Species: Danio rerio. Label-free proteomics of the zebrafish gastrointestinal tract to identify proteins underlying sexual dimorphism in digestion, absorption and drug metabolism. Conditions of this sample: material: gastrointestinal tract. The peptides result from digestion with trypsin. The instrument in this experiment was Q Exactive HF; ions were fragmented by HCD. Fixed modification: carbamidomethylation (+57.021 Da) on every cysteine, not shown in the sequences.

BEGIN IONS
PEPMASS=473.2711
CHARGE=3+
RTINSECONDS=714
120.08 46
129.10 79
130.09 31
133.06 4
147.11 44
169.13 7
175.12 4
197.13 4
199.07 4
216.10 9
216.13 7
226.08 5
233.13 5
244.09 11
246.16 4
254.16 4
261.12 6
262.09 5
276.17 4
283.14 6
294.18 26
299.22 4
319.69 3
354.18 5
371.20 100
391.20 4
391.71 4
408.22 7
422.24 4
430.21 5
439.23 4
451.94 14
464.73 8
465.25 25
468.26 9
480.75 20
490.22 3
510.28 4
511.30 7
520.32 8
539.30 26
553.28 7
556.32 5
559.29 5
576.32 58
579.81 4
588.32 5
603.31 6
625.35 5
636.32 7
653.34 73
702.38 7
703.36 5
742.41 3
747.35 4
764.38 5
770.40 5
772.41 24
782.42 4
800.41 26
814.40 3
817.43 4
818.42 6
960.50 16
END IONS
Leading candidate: RPQQM(+15.99)IKPYLK
Reliability: strong
PTMs: oxidation on M5 | Molecular formula: C64H108N18O16S | Error: +0.2 ppm | Share of listed intensity explained: 23% | Observed mass: 1416.791 Da | Order not shown by the fragments: R1-P2, M5-I6, P8-Y9
What each peak is:
* 129.10 = y1-H2O
* 130.09 = y1-NH3
* 147.11 = y1
* 254.16 = b2
* 451.94 = p-CH4SO+++
* 510.28 = b4
* 520.32 = y4
* 579.81 = b9++
* 742.41 = a6
* 770.40 = b6